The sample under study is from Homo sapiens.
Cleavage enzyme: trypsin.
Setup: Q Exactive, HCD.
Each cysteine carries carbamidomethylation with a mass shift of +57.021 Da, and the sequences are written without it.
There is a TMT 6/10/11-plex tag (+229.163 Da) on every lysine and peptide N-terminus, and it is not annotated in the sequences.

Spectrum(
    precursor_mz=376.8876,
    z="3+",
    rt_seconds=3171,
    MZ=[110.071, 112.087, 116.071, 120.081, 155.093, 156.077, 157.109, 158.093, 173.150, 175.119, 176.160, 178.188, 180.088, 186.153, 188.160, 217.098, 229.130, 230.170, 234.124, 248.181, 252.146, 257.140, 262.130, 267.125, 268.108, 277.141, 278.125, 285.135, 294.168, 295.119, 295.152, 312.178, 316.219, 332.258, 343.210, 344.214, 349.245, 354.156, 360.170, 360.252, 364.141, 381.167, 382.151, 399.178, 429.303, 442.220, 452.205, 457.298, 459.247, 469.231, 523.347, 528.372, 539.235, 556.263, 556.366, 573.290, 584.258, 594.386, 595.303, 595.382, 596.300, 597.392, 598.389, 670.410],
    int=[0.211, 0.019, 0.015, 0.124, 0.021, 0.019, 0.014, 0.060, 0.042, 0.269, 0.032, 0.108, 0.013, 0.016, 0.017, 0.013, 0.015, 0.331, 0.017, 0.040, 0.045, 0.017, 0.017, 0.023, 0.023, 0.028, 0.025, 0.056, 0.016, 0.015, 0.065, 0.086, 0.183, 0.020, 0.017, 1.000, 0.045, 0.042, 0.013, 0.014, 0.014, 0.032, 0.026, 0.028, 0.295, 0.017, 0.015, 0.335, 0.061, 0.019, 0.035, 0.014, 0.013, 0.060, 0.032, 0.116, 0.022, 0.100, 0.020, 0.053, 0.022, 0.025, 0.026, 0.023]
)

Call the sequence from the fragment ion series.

The neutral mass of the precursor (m/z 376.8876, 3+) is 1127.641 Da.

Reading the y ions from the C-terminus, with water plus a proton (19.018) as the start:
y1 175.119: +156.101 = R
y2 312.178: +137.059 = H
y3 459.247: +147.069 = F
y4 573.290: +114.043 = N
From the final y ion to the full peptide (MH+): 555.36 = an unassigned stretch

From a start of one proton (1.007), the b ions read from the N-terminal end:
b1 344.214: +343.207 = N with the terminal +229.16
b2 457.298: +113.084 = L/I
b3 556.366: +99.068 = V
b4 670.410: +114.044 = N
Going from the last b ion to the whole peptide (MH+ minus water): 440.23 = an unassigned stretch

The matched sequence, NLVNFHR, has a theoretical mass of 1127.640 Da. These steps cannot tell L from I.

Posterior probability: 99%
Identified fragments: 110.071 [Imm-H], 112.087 [Imm-R-NH3], 120.081 [Imm-F], 157.109 [y1-H2O], 158.093 [y1-NH3], 175.119 [y1], 230.170 [cleaved tag], 257.140 [internal FH-CO], 285.135 [internal FH], 294.168 [y2-H2O], 295.152 [y2-NH3], 312.178 [y2], 316.219 [a1], 344.214 [b1], 399.178 [internal NFH], 429.303 [a2], 442.220 [y3-NH3], 457.298 [b2], 459.247 [y3], 528.372 [a3], 556.263 [y4-NH3], 556.366 [b3], 573.290 [y4], 670.410 [b4]